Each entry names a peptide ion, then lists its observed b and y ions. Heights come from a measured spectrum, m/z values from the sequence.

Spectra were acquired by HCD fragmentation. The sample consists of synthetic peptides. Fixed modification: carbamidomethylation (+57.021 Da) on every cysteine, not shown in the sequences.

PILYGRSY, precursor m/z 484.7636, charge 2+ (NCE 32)
182.081 30 = y1
211.144 270 = b2
269.113 10 = y2
324.228 40 = b3
482.236 130 = y4
645.299 400 = y5
758.383 999 = y6
871.467 270 = y7

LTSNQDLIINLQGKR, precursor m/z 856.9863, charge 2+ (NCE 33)
175.119 200 = y1
215.139 120 = b2
360.235 150 = y3
416.214 50 = b4
488.294 170 = y4
544.273 60 = b5
601.378 150 = y5
649.383 50 = y11++
659.299 130 = b6
706.404 50 = y12++
715.421 599 = y6
749.920 110 = y13++
772.384 70 = b7
800.444 80 = y14++
828.505 999 = y7
941.589 749 = y8
1054.673 460 = y9
1169.700 549 = y10
1297.759 220 = y11
1411.802 80 = y12
1498.834 150 = y13

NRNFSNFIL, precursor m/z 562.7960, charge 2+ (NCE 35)
132.102 80 = y1
245.186 120 = y2
271.151 20 = b2
310.151 20 = b5++
367.172 30 = b6++
385.194 30 = b3
440.707 170 = b7++
532.263 90 = b4
619.295 90 = b5
733.338 909 = b6
880.406 999 = b7
993.490 70 = b8

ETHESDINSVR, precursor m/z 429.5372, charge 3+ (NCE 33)
175.119 539 = y1
249.103 30 = b4++
274.187 150 = y2
361.219 509 = y3
368.156 140 = b3
475.262 999 = y4
497.199 120 = b4
584.231 40 = b5
699.258 559 = b6

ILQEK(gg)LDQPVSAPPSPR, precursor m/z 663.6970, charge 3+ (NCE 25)
227.175 140 = b2
272.172 20 = y2
277.158 230 = y5++
355.234 60 = b3
454.253 270 = y9++
456.257 100 = y4
477.766 20 = b7++
484.277 30 = b4
541.796 60 = b8++
553.309 899 = y5
590.322 80 = b9++
624.346 190 = y6
632.338 10 = y12++
639.856 50 = b10++
683.372 30 = b11++
711.378 999 = y7
718.891 20 = b12++
726.414 50 = b5
753.407 50 = y13++
810.447 90 = y8
817.928 70 = y14++
839.499 40 = b6
881.958 120 = y15++
907.500 320 = y9
938.500 50 = y16++
954.525 60 = b7
1035.558 30 = y10
1082.584 270 = b8
1150.585 30 = y11
1263.669 20 = y12
1436.774 20 = b12

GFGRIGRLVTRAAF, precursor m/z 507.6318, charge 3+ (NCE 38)
166.086 999 = y1
205.097 289 = b2
237.123 184 = y2
262.119 26 = b3
372.717 657 = b7++
418.220 158 = b4
429.259 105 = b8++
464.262 79 = y4
467.285 53 = y8++
478.793 237 = b9++
495.796 289 = y9++
529.317 131 = b10++
531.304 26 = b5
552.338 473 = y10++
565.309 473 = y5
588.325 53 = b6
630.388 79 = y11++
642.886 26 = b12++
658.899 53 = y12++
664.378 394 = y6
777.462 315 = y7

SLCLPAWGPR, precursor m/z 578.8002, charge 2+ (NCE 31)
175.119 20 = y1
201.123 100 = b2
272.172 10 = y2
329.193 40 = y3
342.185 70 = y6++
361.154 230 = b3
515.273 30 = y4
586.310 30 = y5
683.362 999 = y6
796.446 200 = y7
956.477 280 = y8

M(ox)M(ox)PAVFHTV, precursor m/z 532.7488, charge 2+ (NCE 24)
110.071 30 = immonium H
219.134 80 = y2
295.078 679 = b2
356.193 80 = y3
385.713 80 = y7++
423.685 130 = b7++
459.231 40 = y8++
463.168 40 = b4
474.209 230 = b8++
503.261 110 = y4
562.236 60 = b5
602.330 80 = y5
673.367 40 = y6
709.305 60 = b6
770.420 999 = y7
846.364 50 = b7
917.455 20 = y8

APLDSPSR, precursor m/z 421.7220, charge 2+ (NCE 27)
169.097 190 = b2
175.119 10 = y1
282.181 30 = b3
359.204 70 = y3
386.203 999 = y7++
397.208 40 = b4
446.236 250 = y4
561.263 470 = y5
674.347 450 = y6
771.400 60 = y7